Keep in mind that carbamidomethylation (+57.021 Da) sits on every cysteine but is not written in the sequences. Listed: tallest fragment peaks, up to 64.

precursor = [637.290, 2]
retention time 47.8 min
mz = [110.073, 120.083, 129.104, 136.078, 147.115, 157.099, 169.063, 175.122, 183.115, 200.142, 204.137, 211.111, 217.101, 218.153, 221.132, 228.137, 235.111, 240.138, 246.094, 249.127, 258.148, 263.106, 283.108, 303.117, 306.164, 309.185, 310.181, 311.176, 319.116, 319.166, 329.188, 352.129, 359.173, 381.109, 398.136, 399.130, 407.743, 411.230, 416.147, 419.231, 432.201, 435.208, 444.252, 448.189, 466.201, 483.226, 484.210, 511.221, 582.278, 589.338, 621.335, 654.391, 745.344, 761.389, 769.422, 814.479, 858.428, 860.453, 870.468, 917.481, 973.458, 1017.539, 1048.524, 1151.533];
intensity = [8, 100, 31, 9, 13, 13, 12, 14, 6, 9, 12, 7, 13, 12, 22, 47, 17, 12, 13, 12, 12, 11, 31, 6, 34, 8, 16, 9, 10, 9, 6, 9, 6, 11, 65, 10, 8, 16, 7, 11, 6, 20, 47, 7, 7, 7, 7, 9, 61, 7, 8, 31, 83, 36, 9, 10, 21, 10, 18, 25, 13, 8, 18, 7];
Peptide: EGNDLYFEMR (99%)
Mods: none
Calculated mass: 1272.5445 Da
Bonds covered: 7 of 9
Assigned peaks: 120.083 is Imm-F, 136.078 is Imm-Y, 169.063 is b2-H2O, 175.122 is y1, 283.108 is b3-H2O, 306.164 is y2, 398.136 is b4-H2O, 416.147 is b4, 435.208 is y3, 511.221 is b5-H2O, 582.278 is y4, 745.344 is y5, 858.428 is y6, 973.458 is y7
Apparently also in the isolation window: GVTFTDPIPEAK, 2+, precursor 637.84. Ions: 147.115 is y1, 157.099 is b2, 218.153 is y2, 258.148 is b3, 444.252 is y4, 654.391 is y6, 769.422 is y7, 870.468 is y8, 1017.539 is y9

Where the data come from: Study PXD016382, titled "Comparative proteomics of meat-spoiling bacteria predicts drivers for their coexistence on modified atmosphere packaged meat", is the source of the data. Conditions of this sample: material: bacterial cells; medium: meat simulation medium; time: exponential growth phase. The protease here was trypsin. Data were collected with HCD fragmentation on Q Exactive HF-X.